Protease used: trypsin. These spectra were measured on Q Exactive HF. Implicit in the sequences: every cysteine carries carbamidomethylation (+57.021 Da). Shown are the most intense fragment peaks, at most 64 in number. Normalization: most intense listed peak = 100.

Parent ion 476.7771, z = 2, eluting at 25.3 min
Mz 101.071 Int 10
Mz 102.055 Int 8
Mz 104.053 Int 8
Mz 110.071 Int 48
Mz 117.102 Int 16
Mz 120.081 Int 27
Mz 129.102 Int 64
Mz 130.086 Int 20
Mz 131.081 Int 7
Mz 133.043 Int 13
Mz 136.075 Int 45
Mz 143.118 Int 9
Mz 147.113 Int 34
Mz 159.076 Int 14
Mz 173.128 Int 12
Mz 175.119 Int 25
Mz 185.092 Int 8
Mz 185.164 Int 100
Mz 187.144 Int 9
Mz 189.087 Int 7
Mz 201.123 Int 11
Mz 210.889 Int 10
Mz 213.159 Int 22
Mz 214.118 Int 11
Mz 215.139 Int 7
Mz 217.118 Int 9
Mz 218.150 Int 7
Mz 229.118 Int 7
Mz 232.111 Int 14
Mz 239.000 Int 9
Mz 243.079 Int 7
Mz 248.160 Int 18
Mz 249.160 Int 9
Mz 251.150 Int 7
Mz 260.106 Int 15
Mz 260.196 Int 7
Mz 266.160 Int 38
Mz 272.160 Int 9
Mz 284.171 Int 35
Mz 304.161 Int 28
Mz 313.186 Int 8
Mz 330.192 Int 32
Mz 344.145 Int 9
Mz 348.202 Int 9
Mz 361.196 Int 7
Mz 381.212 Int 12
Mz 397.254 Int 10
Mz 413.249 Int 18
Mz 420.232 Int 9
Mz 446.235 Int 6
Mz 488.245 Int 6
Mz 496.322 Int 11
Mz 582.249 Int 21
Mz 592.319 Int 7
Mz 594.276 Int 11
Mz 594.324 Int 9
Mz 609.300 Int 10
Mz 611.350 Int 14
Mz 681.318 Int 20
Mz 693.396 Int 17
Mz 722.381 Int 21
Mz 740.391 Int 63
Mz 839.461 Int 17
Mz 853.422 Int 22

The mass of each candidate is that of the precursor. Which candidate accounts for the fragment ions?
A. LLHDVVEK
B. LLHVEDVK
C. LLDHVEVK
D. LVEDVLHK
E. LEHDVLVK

D fits best.

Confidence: 99%
Fragment annotation: 185.164 = a2, 129.102 = y1-H2O, 740.391 = y6, 110.071 = H immonium, 266.160 = y2-H2O, 284.171 = y2, 147.113 = y1, 213.159 = b2, 722.381 = y6-H2O, 130.086 = y1-NH3, 839.461 = y7, 611.350 = y5, 496.322 = y4, 397.254 = y3, 344.145 = int(VED), 420.232 = y7(2+), 594.324 = y5-NH3, 102.055 = E immonium